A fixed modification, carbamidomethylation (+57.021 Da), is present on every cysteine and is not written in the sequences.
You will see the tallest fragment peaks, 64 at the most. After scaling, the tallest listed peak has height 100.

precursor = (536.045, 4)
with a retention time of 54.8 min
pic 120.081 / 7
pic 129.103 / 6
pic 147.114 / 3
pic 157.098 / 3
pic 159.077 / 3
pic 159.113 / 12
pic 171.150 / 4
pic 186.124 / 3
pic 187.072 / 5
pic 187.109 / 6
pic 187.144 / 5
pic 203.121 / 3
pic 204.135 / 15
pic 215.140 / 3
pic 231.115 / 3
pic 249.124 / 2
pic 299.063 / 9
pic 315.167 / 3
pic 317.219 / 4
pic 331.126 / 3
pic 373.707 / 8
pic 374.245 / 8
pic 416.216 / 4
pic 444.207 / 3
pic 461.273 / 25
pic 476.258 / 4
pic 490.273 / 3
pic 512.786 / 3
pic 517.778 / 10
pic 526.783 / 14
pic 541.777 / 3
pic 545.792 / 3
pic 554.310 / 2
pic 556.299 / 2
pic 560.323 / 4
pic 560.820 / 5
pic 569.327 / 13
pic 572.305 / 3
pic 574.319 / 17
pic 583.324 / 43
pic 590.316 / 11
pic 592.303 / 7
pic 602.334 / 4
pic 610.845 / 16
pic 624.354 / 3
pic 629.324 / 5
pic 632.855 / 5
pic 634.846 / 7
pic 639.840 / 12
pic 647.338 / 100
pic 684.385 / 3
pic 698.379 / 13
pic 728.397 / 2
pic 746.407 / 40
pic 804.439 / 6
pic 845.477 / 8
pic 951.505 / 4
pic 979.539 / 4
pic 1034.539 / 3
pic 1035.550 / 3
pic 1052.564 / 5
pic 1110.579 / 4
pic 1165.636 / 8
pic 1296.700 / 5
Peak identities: {"147.11": "y1", "204.14": "y2", "317.22": "y3", "159.11": "y3++", "374.25": "y4", "461.27": "y5", "590.32": "y6", "647.34": "y7", "746.41": "y8", "373.71": "y8++", "845.48": "y9", "187.11": "b2", "804.44": "b7", "951.51": "b8", "476.26": "b8++", "1052.56": "b9", "526.78": "b9++", "1165.64": "b10", "583.32": "b10++", "698.38": "b12++", "129.10": "y1-H2O", "186.12": "y2-H2O", "572.31": "y6-H2O", "629.32": "y7-H2O", "315.17": "y7-H2O++", "728.40": "y8-H2O", "1034.54": "b9-H2O", "517.78": "b9-H2O++", "574.32": "b10-H2O++", "639.84": "b11-H2O++", "157.10": "VG internal", "159.08": "GE-CO internal", "187.07": "GE internal", "187.14": "TL-CO internal", "203.12": "MV-CO internal", "215.14": "TL internal", "231.12": "MV internal", "249.12": "FT internal", "331.13": "GESG internal", "120.08": "immonium F", "1035.55": "b9-H2O 13C"}
Best match: SVKRGFEFTLMVVGESGLGK
Certainty: 99%
Other candidates: -
PTMs: none | Formula: C96H157N25O28S | Calculated monoisotopic mass: 2140.1351 Da | Share of listed intensity explained: 79% | From protein: Septin-7 (SEPTIN7, Q16181) | Location: 44-63 | Species: Homo sapiens

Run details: Sample origin: Homo sapiens. Digested with trypsin. Fragmentation | HCD.